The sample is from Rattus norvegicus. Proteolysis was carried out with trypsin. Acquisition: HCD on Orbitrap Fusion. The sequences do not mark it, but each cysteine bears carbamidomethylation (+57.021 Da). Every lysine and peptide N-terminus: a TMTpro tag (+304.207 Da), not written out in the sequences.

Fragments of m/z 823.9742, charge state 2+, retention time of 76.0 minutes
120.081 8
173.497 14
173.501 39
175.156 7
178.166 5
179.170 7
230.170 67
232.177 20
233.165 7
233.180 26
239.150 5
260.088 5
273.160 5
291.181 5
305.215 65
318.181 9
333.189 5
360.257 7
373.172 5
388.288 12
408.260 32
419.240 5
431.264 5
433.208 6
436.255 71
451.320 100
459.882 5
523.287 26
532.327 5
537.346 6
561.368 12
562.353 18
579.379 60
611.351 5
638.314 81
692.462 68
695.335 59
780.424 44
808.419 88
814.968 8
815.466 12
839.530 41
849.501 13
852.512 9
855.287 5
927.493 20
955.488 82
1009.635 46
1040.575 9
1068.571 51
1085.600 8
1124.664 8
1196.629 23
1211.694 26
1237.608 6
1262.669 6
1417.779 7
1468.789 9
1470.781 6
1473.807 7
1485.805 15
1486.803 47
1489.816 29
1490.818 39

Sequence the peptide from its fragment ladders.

Neutral mass 1645.934 Da (precursor m/z 823.9742, 2+).

y series from the C-terminal end, starting value H2O + H+ (19.018):
y1 451.320: +432.302 = K(+304.21)
y2 579.379: +128.059 = Q
y3 692.462: +113.083 = L/I
y4 839.530: +147.068 = F
y6 1009.635: +170.105 = possibly A + V, or G + L/I (order not shown)
y7 1124.664: +115.029 = D
y8 1211.694: +87.030 = S
Whole peptide (MH+) minus the last y ion: 435.25 = M with the terminal +304.21

The b series is read from the N-terminus and starts from a proton (1.007):
b1 436.255: +435.248 = M with the terminal +304.21
b2 523.287: +87.032 = S
b3 638.314: +115.027 = D
b4 695.335: +57.021 = G
b5 808.419: +113.084 = L/I
b6 955.488: +147.069 = F
b7 1068.571: +113.083 = L/I
b8 1196.629: +128.058 = Q
Gap between the last b ion and the whole peptide (MH+, less water): 432.30 = K(+304.21)

MSDGLFLQK matches; calculated mass 1645.936 Da. Caveat: nothing in these steps tells L from I.

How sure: 99%
Assignments: 120.08 [imm. F] | 260.09 [internal-SDG] | 305.22 [whole tag] | 318.18 [internal-GLF] | 373.17 [internal-SDGL] | 408.26 [a1] | 431.26 [internal-GLFL] | 433.21 [internal-DGLF] | 436.26 [b1] | 451.32 [y1] | 523.29 [b2] | 561.37 [y2-H2O] | 562.35 [y2-NH3] | 579.38 [y2] | 638.31 [b3] | 692.46 [y3] | 695.34 [b4] | 780.42 [a5] | 808.42 [b5] | 814.97 [parent-H2O²⁺] | 815.47 [parent-NH3²⁺] | 839.53 [y4] | 927.49 [a6] | 955.49 [b6] | 1009.64 [y6] | 1040.58 [a7] | 1068.57 [b7] | 1124.66 [y7] | 1196.63 [b8] | 1211.69 [y8]